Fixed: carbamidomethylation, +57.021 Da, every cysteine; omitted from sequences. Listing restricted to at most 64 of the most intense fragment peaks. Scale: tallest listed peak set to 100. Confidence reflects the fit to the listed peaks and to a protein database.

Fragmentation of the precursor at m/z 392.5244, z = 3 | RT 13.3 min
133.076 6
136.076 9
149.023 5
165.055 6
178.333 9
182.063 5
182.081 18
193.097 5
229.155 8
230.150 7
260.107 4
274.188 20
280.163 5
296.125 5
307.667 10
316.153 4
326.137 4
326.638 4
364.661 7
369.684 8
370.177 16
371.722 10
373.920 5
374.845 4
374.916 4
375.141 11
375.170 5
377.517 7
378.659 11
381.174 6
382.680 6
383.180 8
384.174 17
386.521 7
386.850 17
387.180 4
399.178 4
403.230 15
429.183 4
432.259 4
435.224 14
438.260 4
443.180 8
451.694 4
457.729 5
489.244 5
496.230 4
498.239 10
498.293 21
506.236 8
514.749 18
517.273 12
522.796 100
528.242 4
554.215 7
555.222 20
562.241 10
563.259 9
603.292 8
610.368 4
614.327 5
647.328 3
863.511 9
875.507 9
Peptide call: FNHYPNEVR
Conf.: high
Modifications: none
Precursor error: -0.5 ppm
Cleavages seen: 7 of 8
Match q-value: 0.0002
Measured neutral mass: 1174.551 Da
Specificity: one end was not made by the enzyme
Peaks accounted for: 274.19: y2+; 403.23: y3+; 517.27: y4+; 614.33: y5+; 307.67: y5++; 457.73: y7++; 514.75: y8++; 399.18: b3+; 562.24: b4+; 451.69: b7++; 506.24: y8-NH3++; 378.66: b6-NH3++; 443.18: b7-NH3++; 386.52: prec-H2O+++; 386.85: prec-NH3+++; 136.08: imm. Y

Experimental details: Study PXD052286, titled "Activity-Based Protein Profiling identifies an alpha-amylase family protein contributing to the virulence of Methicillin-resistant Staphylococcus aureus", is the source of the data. Organism of origin: Staphylococcus aureus. Enzyme used for proteolysis: trypsin. Measured on LTQ Orbitrap (CID).